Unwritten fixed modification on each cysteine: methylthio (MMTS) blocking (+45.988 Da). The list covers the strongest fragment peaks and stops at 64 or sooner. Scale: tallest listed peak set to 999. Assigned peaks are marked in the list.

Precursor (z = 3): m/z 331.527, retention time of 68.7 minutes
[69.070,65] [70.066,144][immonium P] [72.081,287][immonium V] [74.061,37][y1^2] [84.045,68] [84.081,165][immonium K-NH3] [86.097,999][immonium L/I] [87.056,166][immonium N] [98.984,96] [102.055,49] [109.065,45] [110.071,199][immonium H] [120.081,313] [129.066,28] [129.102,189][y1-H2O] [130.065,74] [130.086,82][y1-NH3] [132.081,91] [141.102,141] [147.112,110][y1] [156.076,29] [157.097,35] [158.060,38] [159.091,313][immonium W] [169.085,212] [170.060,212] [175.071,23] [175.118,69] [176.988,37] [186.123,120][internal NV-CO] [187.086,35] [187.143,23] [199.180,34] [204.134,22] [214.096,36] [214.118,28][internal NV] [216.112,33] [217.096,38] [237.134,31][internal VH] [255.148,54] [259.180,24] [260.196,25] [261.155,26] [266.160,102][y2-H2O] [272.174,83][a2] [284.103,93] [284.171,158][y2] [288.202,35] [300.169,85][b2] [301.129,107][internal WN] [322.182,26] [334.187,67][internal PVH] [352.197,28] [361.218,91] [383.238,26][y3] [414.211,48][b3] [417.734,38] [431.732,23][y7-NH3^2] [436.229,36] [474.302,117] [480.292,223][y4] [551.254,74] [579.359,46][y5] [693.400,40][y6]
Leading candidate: IWNVPVHK
Reliability: firm
Modifications: none | Calculated monoisotopic mass: 991.5603 Da | Bonds covered: 6 of 7 | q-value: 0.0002 | Organism: Saccharomyces cerevisiae | Residues the ladder does not order: I1-W2

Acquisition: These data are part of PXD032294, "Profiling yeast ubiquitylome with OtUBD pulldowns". The sample derives from Saccharomyces cerevisiae. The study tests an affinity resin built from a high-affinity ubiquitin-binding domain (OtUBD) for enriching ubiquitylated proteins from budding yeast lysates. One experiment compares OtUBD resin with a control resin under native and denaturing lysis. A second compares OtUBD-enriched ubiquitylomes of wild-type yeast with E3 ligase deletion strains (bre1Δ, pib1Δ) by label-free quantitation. Experimental condition: material: whole cell lysate, affinity pulldown eluate; medium: YPD; time: mid-exponential phase. Protease: trypsin. The instrument in this experiment was Q Exactive.